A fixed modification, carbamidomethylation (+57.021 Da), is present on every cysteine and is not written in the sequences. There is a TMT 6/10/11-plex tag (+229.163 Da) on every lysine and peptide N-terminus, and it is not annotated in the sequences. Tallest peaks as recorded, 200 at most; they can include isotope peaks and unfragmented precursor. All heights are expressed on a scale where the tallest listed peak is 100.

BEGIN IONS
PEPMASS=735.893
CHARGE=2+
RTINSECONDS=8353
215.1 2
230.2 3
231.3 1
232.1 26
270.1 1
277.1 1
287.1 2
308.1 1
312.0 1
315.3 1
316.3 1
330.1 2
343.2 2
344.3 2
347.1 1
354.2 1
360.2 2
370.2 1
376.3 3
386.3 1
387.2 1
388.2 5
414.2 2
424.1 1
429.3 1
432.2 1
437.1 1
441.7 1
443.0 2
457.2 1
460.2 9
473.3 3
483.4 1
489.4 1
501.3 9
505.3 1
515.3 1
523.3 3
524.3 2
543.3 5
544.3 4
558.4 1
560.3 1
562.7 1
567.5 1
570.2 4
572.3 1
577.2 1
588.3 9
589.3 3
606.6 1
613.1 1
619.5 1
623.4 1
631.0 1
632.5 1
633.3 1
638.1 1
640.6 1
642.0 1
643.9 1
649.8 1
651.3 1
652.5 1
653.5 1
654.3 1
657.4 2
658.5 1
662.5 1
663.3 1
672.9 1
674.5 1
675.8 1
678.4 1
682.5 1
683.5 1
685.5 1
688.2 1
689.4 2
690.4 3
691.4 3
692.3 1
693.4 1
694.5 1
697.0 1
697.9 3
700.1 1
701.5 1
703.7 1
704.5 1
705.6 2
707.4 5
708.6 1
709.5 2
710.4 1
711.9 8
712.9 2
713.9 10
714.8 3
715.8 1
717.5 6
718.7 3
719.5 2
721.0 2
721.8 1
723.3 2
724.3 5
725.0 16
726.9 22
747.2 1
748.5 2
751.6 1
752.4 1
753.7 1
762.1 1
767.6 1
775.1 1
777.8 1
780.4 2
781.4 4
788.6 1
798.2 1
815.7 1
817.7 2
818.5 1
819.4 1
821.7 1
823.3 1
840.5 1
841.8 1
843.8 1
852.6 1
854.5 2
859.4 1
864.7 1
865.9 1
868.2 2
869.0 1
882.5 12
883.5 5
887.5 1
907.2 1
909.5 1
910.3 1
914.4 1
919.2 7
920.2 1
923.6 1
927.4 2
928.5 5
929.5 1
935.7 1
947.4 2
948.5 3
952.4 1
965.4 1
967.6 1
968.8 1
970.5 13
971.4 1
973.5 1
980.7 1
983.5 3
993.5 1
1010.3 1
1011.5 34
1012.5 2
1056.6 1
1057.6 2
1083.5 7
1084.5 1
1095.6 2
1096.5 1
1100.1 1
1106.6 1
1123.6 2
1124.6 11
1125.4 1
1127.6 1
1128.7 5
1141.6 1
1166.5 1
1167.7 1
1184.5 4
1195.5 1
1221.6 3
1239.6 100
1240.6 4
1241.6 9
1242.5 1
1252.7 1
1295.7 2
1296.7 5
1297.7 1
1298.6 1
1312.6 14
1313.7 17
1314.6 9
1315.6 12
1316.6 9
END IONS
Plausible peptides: {"GTISFFEIDGR": 0.99}
Explained intensity: 49% | Bonds covered: 9 of 10 | Source protein: Histone acetyltransferase KAT5 (KAT5, Q92993) | Residues: 297-307 | Precursor neutral mass: 1469.771 Da
Fragment ions:
  232.1 y2
  287.1 b1
  360.2 a2
  388.2 b2
  460.2 y4
  473.3 a3
  501.3 b3
  570.2 b4-H2O
  588.3 b4
  707.4 a5
  717.5 b5-H2O
  718.7 b5-H2O iso1
  726.9 prec-H2O^2+
  882.5 b6
  970.5 y8
  971.4 y8 iso1
  983.5 a7
  1011.5 b7
  1012.5 b7 iso1
  1083.5 y9
  1084.5 y9 iso1
  1124.6 b8
  1125.4 b8 iso1
  1184.5 y10
  1221.6 b9-H2O
  1239.6 b9
  1240.6 b9 iso1
  1296.7 b10
  1297.7 b10 iso1

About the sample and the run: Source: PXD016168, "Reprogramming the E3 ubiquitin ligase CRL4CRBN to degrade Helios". Sampled organism(s): Homo sapiens. The enzyme used for digestion was trypsin. Instrument and fragmentation method: Orbitrap Fusion Lumos, CID. Fragments were measured at unit resolution, so match them within 0.5 m/z.